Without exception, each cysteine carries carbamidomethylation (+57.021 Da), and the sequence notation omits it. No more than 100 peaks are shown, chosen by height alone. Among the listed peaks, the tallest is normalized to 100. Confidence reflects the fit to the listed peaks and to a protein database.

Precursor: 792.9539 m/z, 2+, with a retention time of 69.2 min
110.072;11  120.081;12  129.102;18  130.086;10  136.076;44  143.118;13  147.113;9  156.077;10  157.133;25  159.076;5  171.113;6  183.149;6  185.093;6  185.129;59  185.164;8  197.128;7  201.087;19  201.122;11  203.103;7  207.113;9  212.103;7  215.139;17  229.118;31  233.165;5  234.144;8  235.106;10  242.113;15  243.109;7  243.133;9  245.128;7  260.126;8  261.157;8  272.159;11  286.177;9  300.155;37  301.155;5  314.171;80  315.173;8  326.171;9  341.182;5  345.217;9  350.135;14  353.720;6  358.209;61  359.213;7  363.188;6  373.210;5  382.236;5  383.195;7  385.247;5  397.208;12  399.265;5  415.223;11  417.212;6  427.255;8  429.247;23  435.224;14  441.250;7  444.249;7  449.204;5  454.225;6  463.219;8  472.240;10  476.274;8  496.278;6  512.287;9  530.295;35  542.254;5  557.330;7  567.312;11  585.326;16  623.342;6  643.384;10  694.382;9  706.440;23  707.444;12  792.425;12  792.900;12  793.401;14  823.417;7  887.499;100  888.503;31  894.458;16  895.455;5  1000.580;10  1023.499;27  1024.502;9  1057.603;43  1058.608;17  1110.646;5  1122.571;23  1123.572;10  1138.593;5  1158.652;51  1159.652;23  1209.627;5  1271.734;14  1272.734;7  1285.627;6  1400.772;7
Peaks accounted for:
| m/z | ion |
|---|---|
| 147.113 | y1 |
| 261.157 | y2 |
| 358.209 | y3 |
| 429.247 | y4 |
| 530.295 | y5 |
| 643.384 | y6 |
| 887.499 | y8 |
| 444.249 | y8^2 |
| 1000.580 | y9 |
| 1057.603 | y10 |
| 1158.652 | y11 |
| 1271.734 | y12 |
| 1400.772 | y13 |
| 185.129 | b2 |
| 314.171 | b3 |
| 427.255 | b4 |
| 585.326 | b6 |
| 129.102 | y1-H2O |
| 130.086 | y1-NH3 |
| 341.182 | y3-NH3 |
| 512.287 | y5-H2O |
| 567.312 | b6-H2O |
| 157.133 | a2 |
| 286.177 | a3 |
| 557.330 | a6 |
| 143.118 | int(GL-CO) |
| 159.076 | int(TG) |
| 171.113 | int(GL) |
| 197.128 | int(LT-H2O) |
| 201.087 | int(AE) |
| 212.103 | int(PN) |
| 215.139 | int(LT) |
| 243.133 | int(EL) |
| 245.128 | int(PF) |
| 272.159 | int(LTG) |
| 385.247 | int(LTGL) |
| 120.081 | immonium F |
| 315.173 | b3 iso1 |
| 359.213 | y3 iso1 |
| 888.503 | y8 iso1 |
| 1058.608 | y10 iso1 |
| 1159.652 | y11 iso1 |
| 1272.734 | y12 iso1 |
Peptide call: IAELTGLPFITAPNK
Match confidence: 0.99
Modified residues: none; Chemical formula: C74H121N17O21; Precursor error: +0.6 ppm; Explained intensity: 58%; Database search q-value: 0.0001; Protein: fumarate hydratase (PSYICH_LOCUS5614, A0A9P0GC51); Location: 289-303; Protein's organism: Psylliodes chrysocephalus; Residues the ladder does not order: I1-A2, P8-F9
Probably co-isolated: LDAYVEAEAFLESK, charge 2, m/z 792.89; its peaks: b2 229.118, y2 234.144, b3 300.155, y3 363.188, b4 463.219, y4 476.274, y5 623.342, y6 694.382, y7 823.417, y8 894.458, y9 1023.499, y10 1122.571, y11 1285.627

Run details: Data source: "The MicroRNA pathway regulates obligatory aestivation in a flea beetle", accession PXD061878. Sampled organism(s): Psylliodes chrysocephalus. Conditions of this sample: material: whole body, adult females (pool of 4). Cleavage enzyme: trypsin. Fragmentation by HCD; spectra measured on Q Exactive.